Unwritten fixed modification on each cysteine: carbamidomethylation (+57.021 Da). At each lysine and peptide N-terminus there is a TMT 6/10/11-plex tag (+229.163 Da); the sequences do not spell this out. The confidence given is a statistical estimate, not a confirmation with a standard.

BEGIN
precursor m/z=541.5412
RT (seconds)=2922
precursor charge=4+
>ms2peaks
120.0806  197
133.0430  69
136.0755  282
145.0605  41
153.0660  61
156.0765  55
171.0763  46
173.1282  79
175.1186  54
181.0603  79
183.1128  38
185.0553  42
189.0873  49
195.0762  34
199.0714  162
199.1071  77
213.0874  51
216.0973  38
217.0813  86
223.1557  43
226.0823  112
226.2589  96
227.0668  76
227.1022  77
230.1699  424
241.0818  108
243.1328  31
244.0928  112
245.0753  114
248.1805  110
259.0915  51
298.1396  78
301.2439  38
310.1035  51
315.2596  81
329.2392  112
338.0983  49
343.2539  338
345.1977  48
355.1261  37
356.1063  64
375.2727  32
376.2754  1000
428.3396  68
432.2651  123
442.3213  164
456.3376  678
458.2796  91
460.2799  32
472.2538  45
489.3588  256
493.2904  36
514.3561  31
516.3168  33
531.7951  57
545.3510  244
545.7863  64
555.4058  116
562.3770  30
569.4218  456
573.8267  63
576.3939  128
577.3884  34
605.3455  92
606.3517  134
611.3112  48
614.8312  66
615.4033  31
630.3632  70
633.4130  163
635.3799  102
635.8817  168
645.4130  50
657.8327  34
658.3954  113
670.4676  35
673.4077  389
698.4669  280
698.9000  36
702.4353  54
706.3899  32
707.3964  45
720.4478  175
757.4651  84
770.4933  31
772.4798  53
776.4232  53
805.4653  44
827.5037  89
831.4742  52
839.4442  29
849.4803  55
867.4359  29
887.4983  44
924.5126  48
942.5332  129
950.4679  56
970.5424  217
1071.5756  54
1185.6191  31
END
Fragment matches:
- 376.2754: y1 +K
- 489.3588: y2 +I
- 576.3939: y3 +S
- 633.4130: y4 +G
- 720.4478: y5 +S
- 849.4803: y6 +E
- 611.3112: y9 2+ +ENE
- 343.2539: b1 +L
- 456.3376: b2 +L
- 569.4218: b3 +L
- 698.4669: b4 +E
- 827.5037: b5 +E
- 942.5332: b6 +D
- 1071.5756: b7 +E
- 1185.6191: b8 +N
- 615.4033: y4-H2O
- 702.4353: y5-H2O
- 831.4742: y6-H2O
- 315.2596: a1
- 428.3396: a2
- 670.4676: a4
- 230.1699: cleaved tag
Top candidate: LLLEEDENEESGSIK (very high)
Elemental formula: C87[13C]8H157N19[15N]2O35
Calculated mass: 2162.1360 Da
Explained intensity: 43%
Backbone bonds with an ion: 14 of 14
Organism: Homo sapiens
Order taken from the database: none

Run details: Derived from Homo sapiens. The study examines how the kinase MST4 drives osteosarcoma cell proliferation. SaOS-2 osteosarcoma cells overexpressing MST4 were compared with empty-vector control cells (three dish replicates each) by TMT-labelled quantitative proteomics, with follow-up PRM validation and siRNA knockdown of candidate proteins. Sample details: strain: SaOS-2; material: osteosarcoma cells; tmt mix: MST4 overexpression and empty vector control, three replicates each. enzyme=trypsin. Recorded with HCD fragmentation (instrument: Orbitrap Fusion).